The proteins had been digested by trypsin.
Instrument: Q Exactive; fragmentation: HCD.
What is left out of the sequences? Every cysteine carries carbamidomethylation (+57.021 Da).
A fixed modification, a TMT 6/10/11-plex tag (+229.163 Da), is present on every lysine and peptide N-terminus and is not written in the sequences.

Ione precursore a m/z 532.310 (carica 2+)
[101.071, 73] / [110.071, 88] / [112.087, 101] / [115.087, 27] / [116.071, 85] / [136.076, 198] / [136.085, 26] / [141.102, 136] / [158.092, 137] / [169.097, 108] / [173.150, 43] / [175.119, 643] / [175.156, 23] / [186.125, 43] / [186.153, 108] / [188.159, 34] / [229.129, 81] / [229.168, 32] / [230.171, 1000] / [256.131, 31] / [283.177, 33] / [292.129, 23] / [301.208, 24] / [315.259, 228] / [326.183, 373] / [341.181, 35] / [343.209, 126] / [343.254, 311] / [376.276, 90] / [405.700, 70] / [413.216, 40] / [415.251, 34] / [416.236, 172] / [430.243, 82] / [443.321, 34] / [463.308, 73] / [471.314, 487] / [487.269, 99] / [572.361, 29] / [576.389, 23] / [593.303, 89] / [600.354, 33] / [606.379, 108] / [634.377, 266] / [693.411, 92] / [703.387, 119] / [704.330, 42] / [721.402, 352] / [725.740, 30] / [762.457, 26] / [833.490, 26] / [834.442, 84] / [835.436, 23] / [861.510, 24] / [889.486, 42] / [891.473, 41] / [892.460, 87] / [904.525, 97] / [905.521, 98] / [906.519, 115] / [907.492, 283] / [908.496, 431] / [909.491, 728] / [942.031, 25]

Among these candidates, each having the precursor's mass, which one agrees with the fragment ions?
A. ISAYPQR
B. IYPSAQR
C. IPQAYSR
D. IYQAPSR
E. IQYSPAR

Answer E: IQYSPAR. b and y ions with a match: 3 for A, 3 for B, 3 for C, 5 for D and 8 for E.

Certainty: 98%
Fragment ions:
- y1, 175.119
- y3, 343.209
- y4, 430.243
- y5, 593.303
- b1, 343.254
- b2, 471.314
- b3, 634.377
- b4, 721.402
- y1-NH3, 158.092
- y2-NH3, 229.129
- y3-NH3, 326.183
- y4-NH3, 413.216
- y6-NH3, 704.330
- a1, 315.259
- a2, 443.321
- a3, 606.379
- a4, 693.411
- PA-CO internal, 141.102
- PA internal, 169.097
- SPA internal, 256.131
- QY internal, 292.129
- imm Q, 101.071
- imm R-NH3, 112.087
- imm Y, 136.076
- whole tag, 230.171